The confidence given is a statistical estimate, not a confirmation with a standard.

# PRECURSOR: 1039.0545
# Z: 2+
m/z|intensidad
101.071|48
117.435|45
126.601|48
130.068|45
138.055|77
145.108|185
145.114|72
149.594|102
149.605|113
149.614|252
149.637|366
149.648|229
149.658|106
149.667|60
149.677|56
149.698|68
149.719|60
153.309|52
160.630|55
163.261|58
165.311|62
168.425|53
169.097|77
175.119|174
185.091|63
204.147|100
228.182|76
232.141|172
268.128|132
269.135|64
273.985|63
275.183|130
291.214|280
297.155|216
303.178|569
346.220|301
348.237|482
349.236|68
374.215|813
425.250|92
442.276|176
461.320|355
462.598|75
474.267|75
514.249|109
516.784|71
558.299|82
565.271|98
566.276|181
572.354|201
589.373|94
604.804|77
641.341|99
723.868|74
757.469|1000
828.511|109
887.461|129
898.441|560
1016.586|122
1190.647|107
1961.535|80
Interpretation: (itraq4)-SAAPSTLDSSSTAPAQLGK(itraq4) (0.99)
Mass error: +0.1 ppm
Intensity explained: 59%
Source protein: Signal recognition particle receptor subunit beta (Srprb, P47758)
Location: 207-225
Observed mass: 2076.094 Da
Order not shown by the fragments: P4-S5, T6-D8, S11-T12, P14-A15
Annotation: 757.469 -> y6 | 374.215 -> b3 | 303.178 -> b2 | 348.237 -> y2 | 461.320 -> y3 | 346.220 -> a3 | 291.214 -> y1 | 297.155 -> PAQ internal | 572.354 -> y4-NH3 | 145.108 -> whole tag | 232.141 -> b1 | 275.183 -> a2 | 887.461 -> b8 | 1016.586 -> y9 | 514.249 -> PSTLD internal | 828.511 -> y7 | 1190.647 -> y11 | 204.147 -> a1 | 641.341 -> b6-H2O | 589.373 -> y4 | 558.299 -> b5 | 169.097 -> AP internal | 185.091 -> PS internal | 101.071 -> imm. Q

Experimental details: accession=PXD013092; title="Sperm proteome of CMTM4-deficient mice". The sample was obtained from Mus musculus. Enzymatic digestion was performed using trypsin. Instrument of acquisition: Q Exactive.